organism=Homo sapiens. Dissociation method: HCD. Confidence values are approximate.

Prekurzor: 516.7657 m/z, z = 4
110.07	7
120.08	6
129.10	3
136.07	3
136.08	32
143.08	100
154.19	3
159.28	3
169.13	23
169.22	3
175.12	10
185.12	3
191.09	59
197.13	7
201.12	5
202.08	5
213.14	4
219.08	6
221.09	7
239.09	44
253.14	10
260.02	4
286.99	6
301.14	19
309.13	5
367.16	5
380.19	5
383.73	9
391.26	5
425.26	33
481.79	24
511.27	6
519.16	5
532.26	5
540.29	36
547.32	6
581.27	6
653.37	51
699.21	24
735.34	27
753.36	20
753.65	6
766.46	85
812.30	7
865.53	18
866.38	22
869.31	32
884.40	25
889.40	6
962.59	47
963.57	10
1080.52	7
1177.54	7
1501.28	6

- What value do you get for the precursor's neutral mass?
  Taking the proton mass 1.00728 off the m/z and then multiplying by 4 gives 2063.034 Da.

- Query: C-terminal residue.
  Arginine, written R.

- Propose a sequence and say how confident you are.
  SMSNLHEATMPVLLDHLR
How sure: 99%

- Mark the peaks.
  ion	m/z
Imm-H	110.07
internal-PV-CO	169.13
y1	175.12
a2	191.09
internal-PV	197.13
internal-SN	202.08
y3^2	213.14
b2	219.08
internal-LHE	380.19
y6^2	383.73
y3	425.26
y8^2	481.79
y13^3	511.27
y4	540.29
y9^2	547.32
y5	653.37
y6	766.46
y7	865.53
y8	962.59